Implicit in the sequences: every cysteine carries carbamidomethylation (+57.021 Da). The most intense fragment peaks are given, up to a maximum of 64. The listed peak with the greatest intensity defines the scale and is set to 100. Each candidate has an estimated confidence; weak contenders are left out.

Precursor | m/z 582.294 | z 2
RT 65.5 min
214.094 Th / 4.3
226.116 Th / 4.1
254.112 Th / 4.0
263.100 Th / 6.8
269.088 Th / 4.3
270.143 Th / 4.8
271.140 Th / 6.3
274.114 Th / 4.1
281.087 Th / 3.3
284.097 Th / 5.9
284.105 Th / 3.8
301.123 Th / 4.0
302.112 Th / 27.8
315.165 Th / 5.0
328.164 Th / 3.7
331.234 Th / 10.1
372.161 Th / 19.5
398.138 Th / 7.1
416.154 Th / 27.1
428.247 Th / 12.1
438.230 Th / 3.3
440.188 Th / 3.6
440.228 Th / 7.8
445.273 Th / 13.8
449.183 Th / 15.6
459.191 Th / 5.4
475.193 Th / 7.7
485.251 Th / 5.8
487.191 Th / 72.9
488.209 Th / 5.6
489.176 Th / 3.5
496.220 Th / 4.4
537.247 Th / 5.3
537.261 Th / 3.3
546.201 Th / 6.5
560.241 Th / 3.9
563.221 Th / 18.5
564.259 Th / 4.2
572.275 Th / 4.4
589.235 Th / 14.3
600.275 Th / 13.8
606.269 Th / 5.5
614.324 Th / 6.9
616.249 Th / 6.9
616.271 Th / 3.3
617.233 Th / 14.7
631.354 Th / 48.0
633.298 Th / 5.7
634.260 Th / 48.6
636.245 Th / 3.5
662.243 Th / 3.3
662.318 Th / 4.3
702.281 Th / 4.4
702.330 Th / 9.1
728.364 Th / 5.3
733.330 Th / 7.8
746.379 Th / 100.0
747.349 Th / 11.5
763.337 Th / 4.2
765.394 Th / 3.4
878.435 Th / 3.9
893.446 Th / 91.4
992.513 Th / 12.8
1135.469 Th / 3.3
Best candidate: GNVFDWNAIK, firm, 99%
Share of listed intensity explained: 57%
Cleavages seen: 6 of 9
Observed mass: 1162.573 Da
Ion assignments: 331.234 -> y3; 445.273 -> y4; 631.354 -> y5; 746.379 -> y6; 893.446 -> y7; 992.513 -> y8; 271.140 -> b3; 428.247 -> y4-NH3; 614.324 -> y5-NH3; 728.364 -> y6-H2O; 254.112 -> b3-NH3; 702.281 -> b6-NH3; 416.154 -> int DWN; 449.183 -> int FDW; 485.251 -> int WNAI; 487.191 -> int DWNA; 563.221 -> int FDWN

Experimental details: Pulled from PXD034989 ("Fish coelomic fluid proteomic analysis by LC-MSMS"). The sample was digested using trypsin. MS/MS acquired on timsTOF Pro.